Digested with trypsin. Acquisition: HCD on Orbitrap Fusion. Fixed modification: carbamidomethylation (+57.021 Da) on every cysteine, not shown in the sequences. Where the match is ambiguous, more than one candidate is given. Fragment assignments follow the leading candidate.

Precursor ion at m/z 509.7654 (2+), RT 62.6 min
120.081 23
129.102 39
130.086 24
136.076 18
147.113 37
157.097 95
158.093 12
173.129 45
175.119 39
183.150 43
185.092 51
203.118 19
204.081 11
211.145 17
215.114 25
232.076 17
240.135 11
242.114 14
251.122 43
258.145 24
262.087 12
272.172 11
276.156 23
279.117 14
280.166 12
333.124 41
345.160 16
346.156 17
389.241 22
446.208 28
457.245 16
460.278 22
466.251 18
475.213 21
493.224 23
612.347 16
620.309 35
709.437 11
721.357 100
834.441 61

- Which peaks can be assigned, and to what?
  147.113 [y(1)] | 276.156 [y(2)] | 389.241 [y(3)] | 460.278 [y(4)] | 620.309 [y(5)] | 721.357 [y(6)] | 834.441 [y(7)] | 466.251 [y(8)(2+)] | 185.092 [b(2)] | 129.102 [y(1)-H2O] | 130.086 [y(1)-NH3] | 258.145 [y(2)-H2O] | 457.245 [y(8)-H2O(2+)] | 280.166 [b(3)-H2O] | 157.097 [a(2)] | 183.150 [internal PL-CO] | 204.081 [internal CA-CO] | 211.145 [internal PL] | 232.076 [internal CA] | 262.087 [internal TC] | 333.124 [internal TCA] | 345.160 [internal CAL] | 446.208 [internal LTCA]

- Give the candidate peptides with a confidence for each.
  SPLTCALEK 99%

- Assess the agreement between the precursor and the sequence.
  Theoretical m/z = 509.7655, thus error = -0.2 ppm.

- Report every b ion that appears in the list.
  b2.

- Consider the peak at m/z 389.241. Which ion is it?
  m/z 389.241, ion y(3), the last 3 residues (LEK), charge 1+.